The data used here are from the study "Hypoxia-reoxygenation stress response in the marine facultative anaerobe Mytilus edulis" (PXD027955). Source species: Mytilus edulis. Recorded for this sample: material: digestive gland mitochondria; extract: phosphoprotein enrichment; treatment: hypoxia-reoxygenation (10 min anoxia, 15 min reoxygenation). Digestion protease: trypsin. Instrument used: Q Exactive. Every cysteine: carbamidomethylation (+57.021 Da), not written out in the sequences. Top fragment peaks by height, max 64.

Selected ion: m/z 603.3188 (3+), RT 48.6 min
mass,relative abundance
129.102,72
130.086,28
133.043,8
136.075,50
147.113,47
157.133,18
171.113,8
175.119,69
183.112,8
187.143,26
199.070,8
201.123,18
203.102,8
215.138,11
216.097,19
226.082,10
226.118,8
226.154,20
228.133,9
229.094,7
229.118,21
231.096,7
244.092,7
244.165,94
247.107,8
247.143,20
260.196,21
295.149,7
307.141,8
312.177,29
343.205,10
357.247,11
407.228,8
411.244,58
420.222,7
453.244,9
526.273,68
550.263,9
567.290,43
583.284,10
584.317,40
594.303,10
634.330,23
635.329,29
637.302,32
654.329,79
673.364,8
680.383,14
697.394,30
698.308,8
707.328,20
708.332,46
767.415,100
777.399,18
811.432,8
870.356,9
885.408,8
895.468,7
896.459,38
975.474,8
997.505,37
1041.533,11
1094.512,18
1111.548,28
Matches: {"KNLNNINTELQDVHR": "99%"}
Modifications: none; Error: +0.5 ppm; Explained intensity: 50%; Bond coverage: 10 of 14; Source protein: SEC22 (MEDL_54080, A0A8S3UHH1); Residues: 132-146; Protein's organism: Mytilus edulis; Precursor neutral mass: 1806.935 Da; Order not fixed by the main ion series: K1-N5
Annotation:
mz,ion
175.12,y(1)
203.10,int TE-CO
216.10,int NT
226.12,b(2)-NH3
228.13,int NL
229.09,int NN
231.10,int TE
244.09,int QD
295.15,y(2)-NH3
312.18,y(2)
411.24,y(3)
453.24,b(4)-NH3
526.27,y(4)
567.29,b(5)-NH3
584.32,b(5)
637.30,y(5)-NH3
654.33,y(5)
697.39,b(6)
767.42,y(6)
811.43,b(7)
895.47,b(8)-NH3
896.46,y(7)
997.51,y(8)
1041.53,b(9)
1094.51,y(9)-NH3
1111.55,y(9)